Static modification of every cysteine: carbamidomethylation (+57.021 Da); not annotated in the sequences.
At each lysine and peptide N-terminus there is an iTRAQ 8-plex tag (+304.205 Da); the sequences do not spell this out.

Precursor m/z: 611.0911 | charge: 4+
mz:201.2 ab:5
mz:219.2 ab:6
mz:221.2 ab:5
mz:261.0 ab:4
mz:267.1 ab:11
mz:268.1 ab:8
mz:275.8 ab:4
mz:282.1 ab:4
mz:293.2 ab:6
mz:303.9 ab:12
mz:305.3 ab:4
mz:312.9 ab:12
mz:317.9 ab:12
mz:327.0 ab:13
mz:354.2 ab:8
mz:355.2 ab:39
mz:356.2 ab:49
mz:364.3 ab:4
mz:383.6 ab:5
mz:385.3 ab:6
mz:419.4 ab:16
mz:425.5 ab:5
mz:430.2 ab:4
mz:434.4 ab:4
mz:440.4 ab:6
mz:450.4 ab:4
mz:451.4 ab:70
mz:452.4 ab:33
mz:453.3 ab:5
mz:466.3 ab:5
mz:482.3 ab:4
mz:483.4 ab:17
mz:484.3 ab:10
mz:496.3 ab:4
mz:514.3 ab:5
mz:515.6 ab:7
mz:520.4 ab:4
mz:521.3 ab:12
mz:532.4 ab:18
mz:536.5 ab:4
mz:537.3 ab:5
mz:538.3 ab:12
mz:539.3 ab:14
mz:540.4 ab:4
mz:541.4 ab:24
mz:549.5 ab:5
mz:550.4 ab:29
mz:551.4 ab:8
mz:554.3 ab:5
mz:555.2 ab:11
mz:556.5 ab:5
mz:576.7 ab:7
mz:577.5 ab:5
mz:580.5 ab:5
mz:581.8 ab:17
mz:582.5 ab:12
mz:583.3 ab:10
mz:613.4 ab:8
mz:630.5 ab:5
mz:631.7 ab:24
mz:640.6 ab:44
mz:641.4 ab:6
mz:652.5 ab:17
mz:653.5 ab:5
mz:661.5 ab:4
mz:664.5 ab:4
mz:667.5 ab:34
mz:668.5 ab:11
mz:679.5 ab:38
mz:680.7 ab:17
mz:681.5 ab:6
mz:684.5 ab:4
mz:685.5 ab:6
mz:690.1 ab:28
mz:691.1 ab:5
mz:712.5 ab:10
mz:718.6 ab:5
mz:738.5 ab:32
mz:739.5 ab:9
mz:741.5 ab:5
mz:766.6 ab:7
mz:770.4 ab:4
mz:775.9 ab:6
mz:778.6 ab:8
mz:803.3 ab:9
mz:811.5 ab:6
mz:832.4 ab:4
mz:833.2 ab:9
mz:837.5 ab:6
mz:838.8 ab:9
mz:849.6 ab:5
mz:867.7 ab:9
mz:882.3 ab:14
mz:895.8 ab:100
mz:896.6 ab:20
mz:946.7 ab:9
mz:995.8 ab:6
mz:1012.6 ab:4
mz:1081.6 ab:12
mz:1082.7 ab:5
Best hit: M[Oxidation]SINAEDVVVGDLVEVK
Confidence in the match: 0.99
Alternatives: -
Chemical formula: C92[13C]14H181N25[15N]2O35S
Mass error: +0.3 ppm
Bond coverage: 13 of 16
Protein match: Sodium/potassium-transporting ATPase subunit alpha-1 (Atp1a1, P06685)
Position in protein: 178-194
Neutral mass: 2440.335 Da
Marked peaks: 419.4 [b5(2+)], 434.4 [y1-NH3], 451.4 [y1], 521.3 [b2-H2O], 532.4 [y7(2+) or y2-H2O], 539.3 [b2], 540.4 [b2 13C], 541.4 [b7(2+)], 550.4 [y2], 551.4 [y2 13C], 581.8 [b8-H2O(2+) or y8(2+)], 631.7 [y9(2+) or b9-H2O(2+)], 640.6 [b9(2+)], 652.5 [b3], 653.5 [b3 13C], 679.5 [y3], 680.7 [y3 13C], 690.1 [b10(2+)], 738.5 [y11(2+)], 775.9 [b12(2+)], 778.6 [y4], 803.3 [y12(2+)], 832.4 [b13(2+)], 837.5 [b5], 838.8 [y13(2+)], 882.3 [b14(2+)], 895.8 [y14(2+)], 946.7 [b15(2+)], 1081.6 [b7], 1082.7 [b7 13C]

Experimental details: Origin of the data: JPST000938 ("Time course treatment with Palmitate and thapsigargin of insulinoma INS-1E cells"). Organism(s): Rattus rattus. Sample details: material: INS-1E insulinoma cells; strain: INS-1E. Digestion: trypsin. Peptides were fragmented with CID and the spectra were recorded on LTQ Orbitrap Velos. Fragment m/z values are accurate only to about 0.5.